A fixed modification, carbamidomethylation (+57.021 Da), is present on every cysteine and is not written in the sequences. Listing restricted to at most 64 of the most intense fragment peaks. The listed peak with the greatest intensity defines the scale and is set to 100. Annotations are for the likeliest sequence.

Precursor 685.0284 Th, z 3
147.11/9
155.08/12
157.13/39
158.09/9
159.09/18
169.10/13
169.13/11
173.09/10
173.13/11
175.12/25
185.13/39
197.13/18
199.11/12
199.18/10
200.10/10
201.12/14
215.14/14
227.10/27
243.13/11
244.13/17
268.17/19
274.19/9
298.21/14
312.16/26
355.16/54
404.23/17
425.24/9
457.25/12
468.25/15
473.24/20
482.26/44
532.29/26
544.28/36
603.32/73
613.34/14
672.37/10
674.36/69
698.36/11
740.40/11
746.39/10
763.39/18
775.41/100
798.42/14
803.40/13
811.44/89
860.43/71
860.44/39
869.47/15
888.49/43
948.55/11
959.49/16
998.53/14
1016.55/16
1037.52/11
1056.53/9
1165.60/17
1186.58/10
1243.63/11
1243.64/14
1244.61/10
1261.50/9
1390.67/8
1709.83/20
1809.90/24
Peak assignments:
  175.12 y1
  404.23 y4
  532.29 y5
  603.32 y6
  674.36 y7
  775.41 y8
  888.49 y9
  1016.55 y10
  169.10 b2
  268.17 b3
  544.28 b5
  698.36 b7
  811.44 b8
  1037.52 b10
  1165.60 b11
  158.09 y1-NH3
  155.08 internal PG
  169.13 internal PV-CO
  173.09 internal TA
  197.13 internal PV
  199.11 internal EP-CO
  200.10 internal AQ
  215.14 internal LT
  227.10 internal EP
  244.13 internal TAA
  355.16 internal PEQ
  468.25 internal LPEQ
  473.24 internal PVFE
Best candidate: APVFEPGLPEQLTAAQATGR
Probability: 99%
Mods: none; Formula: C91H145N25O29; Monoisotopic mass: 2052.0640 Da; Error: -0.3 ppm; Cleavages seen: 13 of 19; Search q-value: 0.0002; Precursor neutral mass: 2052.063 Da; Order not fixed by the main ion series: A1-P2, F4-E5, P6-G7, P9-E10, A17-G19

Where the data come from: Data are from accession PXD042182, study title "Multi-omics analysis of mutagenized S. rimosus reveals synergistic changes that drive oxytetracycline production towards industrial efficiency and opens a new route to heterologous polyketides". Material from Streptomyces rimosus subsp. rimosus was analysed. Sample conditions: material: cells. Proteins were digested with trypsin. Run on Q Exactive HF. Fragment m/z values are singly charged equivalents where a charge could be assigned, and as recorded otherwise.